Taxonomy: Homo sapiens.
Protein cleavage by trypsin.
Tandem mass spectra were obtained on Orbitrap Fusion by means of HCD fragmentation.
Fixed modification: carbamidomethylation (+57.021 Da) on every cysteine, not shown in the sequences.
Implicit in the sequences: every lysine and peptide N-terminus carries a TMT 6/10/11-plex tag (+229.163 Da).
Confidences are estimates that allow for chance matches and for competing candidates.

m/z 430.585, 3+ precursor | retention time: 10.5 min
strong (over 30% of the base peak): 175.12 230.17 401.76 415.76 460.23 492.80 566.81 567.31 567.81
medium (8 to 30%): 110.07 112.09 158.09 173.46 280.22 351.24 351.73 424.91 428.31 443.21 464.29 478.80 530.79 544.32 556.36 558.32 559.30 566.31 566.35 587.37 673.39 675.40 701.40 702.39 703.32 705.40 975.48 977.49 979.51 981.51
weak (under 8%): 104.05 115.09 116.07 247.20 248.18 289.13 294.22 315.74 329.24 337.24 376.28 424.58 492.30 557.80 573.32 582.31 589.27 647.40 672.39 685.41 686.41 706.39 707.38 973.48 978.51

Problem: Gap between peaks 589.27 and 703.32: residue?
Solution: Between the peaks lies a gap of 114.05, matching asparagine (N), for which the residue mass is 114.04.

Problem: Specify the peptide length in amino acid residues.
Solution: It contains 7 residues.

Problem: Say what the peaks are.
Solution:
| m/z | ion |
|---|---|
| 104.05 | imm M |
| 112.09 | imm R-NH3 |
| 158.09 | y(1)-NH3+ |
| 175.12 | y(1)+ |
| 230.17 | cleaved tag |
| 289.13 | y(2)-NH3+ |
| 294.22 | b(1)++ |
| 351.24 | b(2)++ |
| 415.76 | b(3)++ |
| 424.58 | precursor-H2O+++ |
| 424.91 | precursor-NH3+++ |
| 443.21 | y(4)-NH3+ |
| 460.23 | y(4)+ |
| 464.29 | b(4)++ |
| 492.80 | b(5)++ |
| 558.32 | b(6)++ |
| 589.27 | y(5)+ |
| 703.32 | y(6)+ |

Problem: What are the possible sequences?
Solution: KNEPGMR
Match probability: 0.99
Other possibilities: none in contention

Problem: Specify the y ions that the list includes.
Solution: y1, y4, y5 and y6.

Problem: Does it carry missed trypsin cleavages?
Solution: Yes, 1: after K1.

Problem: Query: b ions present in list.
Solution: b1, b2, b3, b4, b5 and b6.

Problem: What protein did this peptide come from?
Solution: Cytosolic 5'-nucleotidase 1B (NT5C1B, Q96P26), residues 10 to 16.